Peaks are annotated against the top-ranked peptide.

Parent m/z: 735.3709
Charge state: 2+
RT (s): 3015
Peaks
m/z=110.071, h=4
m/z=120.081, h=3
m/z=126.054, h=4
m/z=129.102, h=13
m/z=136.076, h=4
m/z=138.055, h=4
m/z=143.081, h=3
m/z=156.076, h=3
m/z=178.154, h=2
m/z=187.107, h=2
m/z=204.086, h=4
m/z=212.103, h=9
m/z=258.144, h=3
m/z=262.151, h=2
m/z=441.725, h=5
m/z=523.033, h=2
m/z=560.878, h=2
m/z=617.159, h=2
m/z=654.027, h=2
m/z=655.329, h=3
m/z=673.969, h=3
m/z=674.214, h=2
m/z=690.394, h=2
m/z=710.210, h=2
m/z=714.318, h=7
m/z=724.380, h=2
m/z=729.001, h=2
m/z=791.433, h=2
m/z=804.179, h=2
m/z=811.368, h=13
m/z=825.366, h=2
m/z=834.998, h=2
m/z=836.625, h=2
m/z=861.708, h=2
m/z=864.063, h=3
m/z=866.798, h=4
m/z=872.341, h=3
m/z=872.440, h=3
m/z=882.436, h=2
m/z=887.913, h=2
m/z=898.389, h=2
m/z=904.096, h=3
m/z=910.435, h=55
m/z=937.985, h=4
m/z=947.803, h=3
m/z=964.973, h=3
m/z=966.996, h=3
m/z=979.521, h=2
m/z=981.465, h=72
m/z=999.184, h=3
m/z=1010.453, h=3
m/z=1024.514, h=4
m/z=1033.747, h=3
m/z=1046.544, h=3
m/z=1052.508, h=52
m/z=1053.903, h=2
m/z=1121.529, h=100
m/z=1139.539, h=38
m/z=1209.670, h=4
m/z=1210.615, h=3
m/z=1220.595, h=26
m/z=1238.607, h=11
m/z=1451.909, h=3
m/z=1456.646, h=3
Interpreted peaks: 143.081 y2-H2O, 187.107 int. SV, 258.144 int. ASV, 655.329 b13(2+), 714.318 b6, 811.368 b7, 882.436 a8, 910.435 b8, 981.465 b9, 1024.514 a10, 1052.508 b10, 1121.529 b11-H2O, 1139.539 b11, 1210.615 a12, 1220.595 b12-H2O, 1238.607 b12
Putative peptide: [+42.0106]-ASQNRDPVAASVAAA
Confidence: near certain, 99%
Other candidates: none
PTMs: acetylation on the N-terminus | Precursor mass error: +0.2 ppm | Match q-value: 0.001 | From protein: Ubiquitin-conjugating enzyme E2 C (UBE2C, Q32PA5)

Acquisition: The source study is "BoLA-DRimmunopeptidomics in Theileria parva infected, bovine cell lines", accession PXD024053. organism=Bos taurus. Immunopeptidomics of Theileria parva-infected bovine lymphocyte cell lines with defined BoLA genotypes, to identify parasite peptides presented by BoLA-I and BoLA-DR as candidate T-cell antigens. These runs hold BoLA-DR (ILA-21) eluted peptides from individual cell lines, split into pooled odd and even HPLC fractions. Protease digestion: not performed.